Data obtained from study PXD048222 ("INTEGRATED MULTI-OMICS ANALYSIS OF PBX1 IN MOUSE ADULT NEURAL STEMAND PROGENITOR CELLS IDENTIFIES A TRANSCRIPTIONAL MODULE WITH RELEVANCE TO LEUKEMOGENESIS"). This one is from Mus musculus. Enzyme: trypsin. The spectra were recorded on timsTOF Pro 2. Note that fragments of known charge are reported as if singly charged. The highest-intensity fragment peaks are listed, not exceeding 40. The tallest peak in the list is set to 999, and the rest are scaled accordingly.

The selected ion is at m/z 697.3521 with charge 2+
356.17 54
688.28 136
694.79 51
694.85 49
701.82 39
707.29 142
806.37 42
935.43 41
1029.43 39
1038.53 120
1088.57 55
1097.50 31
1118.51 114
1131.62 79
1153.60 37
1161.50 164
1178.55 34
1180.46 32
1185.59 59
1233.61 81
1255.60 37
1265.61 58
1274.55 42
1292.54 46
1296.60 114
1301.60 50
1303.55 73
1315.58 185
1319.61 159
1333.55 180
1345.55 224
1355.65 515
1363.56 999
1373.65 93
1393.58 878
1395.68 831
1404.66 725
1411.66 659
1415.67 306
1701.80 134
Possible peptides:
#1 AHFPNPRPDTNK | 0.60
Measured neutral mass: 1392.690 Da
Annotation: y(9) 1038.53; y(10) 1185.59; b(3) 356.17